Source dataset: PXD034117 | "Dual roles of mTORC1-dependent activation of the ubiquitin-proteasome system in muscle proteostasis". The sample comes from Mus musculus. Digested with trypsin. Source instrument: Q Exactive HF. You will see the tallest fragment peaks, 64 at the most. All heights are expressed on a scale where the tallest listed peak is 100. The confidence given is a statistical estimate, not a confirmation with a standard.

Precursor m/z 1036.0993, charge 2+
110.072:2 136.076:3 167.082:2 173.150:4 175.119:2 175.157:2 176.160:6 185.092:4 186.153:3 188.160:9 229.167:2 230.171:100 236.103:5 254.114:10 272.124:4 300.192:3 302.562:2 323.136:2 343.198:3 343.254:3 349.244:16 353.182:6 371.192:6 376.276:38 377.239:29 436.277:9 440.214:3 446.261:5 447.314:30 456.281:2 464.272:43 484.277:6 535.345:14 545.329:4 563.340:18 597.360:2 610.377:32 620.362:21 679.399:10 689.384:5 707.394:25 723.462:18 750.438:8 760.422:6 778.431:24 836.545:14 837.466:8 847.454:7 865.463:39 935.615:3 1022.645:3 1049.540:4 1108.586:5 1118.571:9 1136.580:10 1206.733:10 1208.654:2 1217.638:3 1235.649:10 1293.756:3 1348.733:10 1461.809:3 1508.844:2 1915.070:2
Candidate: [TMT6plex]-FSVGSASPSSVLLYAK[TMT6plex] (confident)
Precursor mass error: +3.6 ppm
Explained intensity: 91%
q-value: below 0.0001
Protein: Dihydroxyacetone phosphate acyltransferase (Gnpat, P98192)
Protein positions: 11-26
Species: Mus musculus
Order not shown by the fragments: P8-S9
Fragment matches:
ion	m/z
immonium Y	136.076
internal SP-18	167.082
internal SP	185.092
cleaved tag	230.171
internal SPS-18	254.114
internal SPS	272.124
internal SVL	300.192
a1	349.244
internal PSSV	371.192
y1	376.276
b1	377.239
a2	436.277
b2-18	446.261
y2	447.314
b2	464.272
internal PSSVL	484.277
a3	535.345
b3-18	545.329
b3	563.340
internal PSSVLL	597.360
y3	610.377
b4	620.362
a5	679.399
b5-18	689.384
b5	707.394
y4	723.462
a6	750.438
b6-18	760.422
b6	778.431
y5	836.545
a7	837.466
b7-18	847.454
b7	865.463
y6	935.615
y7	1022.645
b9	1049.540
a10	1108.586
b10-18	1118.571
b10	1136.580
y9	1206.733
b11-18	1217.638
b11	1235.649
y10	1293.756
b12	1348.733
b13	1461.809
y13	1508.844